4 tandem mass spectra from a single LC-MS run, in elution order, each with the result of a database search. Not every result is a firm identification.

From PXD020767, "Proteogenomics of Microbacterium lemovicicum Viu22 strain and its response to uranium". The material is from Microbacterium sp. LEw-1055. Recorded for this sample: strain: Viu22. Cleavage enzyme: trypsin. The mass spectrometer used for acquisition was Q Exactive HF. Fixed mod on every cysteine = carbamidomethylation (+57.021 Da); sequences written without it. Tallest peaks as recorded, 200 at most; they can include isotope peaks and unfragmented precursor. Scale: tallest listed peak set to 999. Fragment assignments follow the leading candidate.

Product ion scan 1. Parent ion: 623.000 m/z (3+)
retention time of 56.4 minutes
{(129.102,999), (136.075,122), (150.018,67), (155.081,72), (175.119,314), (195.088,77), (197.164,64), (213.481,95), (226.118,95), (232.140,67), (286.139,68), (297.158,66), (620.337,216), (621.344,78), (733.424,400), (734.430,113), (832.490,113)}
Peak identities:
* 175.119 = y(1) +R
* 232.140 = y(2) +G
* 620.337 = y(6)
* 733.424 = y(7) +L
* 832.490 = y(8) +V
* 226.118 = int(PGA)
* 286.139 = int(IDG)
* 297.158 = int(PGAA)
* 621.344 = y(6) iso1
* 734.430 = y(7) iso1
Top hit: KIDGMPGAAGHVLSTSLGR
Posterior probability: 90%
Alternative assignments: none
Modified residues: none | Backbone bonds with an ion: 5 of 18 | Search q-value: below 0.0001 | Stretches of unproven order: K1-H11, S14-L17

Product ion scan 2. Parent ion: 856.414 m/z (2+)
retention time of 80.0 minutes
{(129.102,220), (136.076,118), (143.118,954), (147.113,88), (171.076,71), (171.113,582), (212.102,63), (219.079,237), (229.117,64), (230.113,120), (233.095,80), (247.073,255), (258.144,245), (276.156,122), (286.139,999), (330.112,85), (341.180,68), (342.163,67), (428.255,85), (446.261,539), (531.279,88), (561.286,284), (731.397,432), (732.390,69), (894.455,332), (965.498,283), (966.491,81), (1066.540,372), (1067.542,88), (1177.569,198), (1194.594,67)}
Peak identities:
* 147.113 = y(1) +K
* 276.156 = y(2) +E
* 446.261 = y(4) +GL
* 561.286 = y(5) +D
* 731.397 = y(7) +GL
* 894.455 = y(8) +Y
* 965.498 = y(9) +A
* 1066.540 = y(10) +T
* 1194.594 = y(11) +Q
* 171.113 = b(2) +GI
* 286.139 = b(3) +D
* 129.102 = y(1)-H2O
* 428.255 = y(4)-H2O
* 1177.569 = y(11)-NH3
* 143.118 = a(2)
* 258.144 = a(3)
* 212.102 = int(TQ-H2O)
* 219.079 = int(DM-CO)
* 229.117 = int(ID)
* 230.113 = int(TQ)
* 233.095 = int(MT)
* 247.073 = int(DM)
* 136.076 = imm(Y)
* 1067.542 = y(10) iso1
Top hit: GIDMTQTAYGLDGLEK
Posterior probability: 99%
Alternative assignments: none
Modified residues: none | Backbone bonds with an ion: 11 of 15 | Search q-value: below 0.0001 | Stretches of unproven order: G1-I2, M4-T5, G10-L11, G13-L14

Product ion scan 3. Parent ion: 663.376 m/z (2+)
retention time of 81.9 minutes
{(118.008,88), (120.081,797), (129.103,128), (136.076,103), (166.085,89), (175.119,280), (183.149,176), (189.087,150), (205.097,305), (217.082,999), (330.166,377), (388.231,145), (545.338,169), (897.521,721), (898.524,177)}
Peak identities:
* 175.119 = y(1) +R
* 388.231 = y(4) +AAA
* 897.521 = y(9)
* 217.082 = b(2) +SE
* 330.166 = b(3) +I
* 189.087 = a(2)
* 898.524 = y(9) iso1
Top hit: SEIVPLLADAAAR
Posterior probability: 90%
Alternative assignments: none
Modified residues: none | Backbone bonds with an ion: 5 of 12 | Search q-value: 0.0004 | Stretches of unproven order: S1-E2, P5-D9

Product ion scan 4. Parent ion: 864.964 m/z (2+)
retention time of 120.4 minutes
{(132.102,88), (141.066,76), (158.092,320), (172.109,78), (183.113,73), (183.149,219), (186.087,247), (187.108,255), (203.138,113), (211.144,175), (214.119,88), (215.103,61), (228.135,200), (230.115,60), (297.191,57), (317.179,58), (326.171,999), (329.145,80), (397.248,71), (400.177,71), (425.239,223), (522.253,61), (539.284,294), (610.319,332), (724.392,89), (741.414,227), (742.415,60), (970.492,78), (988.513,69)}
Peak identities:
* 132.102 = y(1) +L
* 203.138 = y(2) +A
* 317.179 = y(3) +N
* 741.414 = y(7)
* 228.135 = b(3) +GAV
* 988.513 = b(11)
* 724.392 = y(7)-NH3
* 970.492 = b(11)-H2O
* 742.415 = y(7) iso1
Top hit: GAVSTTFGPGIPLDVNAL
Posterior probability: 70%
Alternative assignments: GAVSTTFGPGIPLDVNAI [20%]
These differ only by I and L, which have the same mass.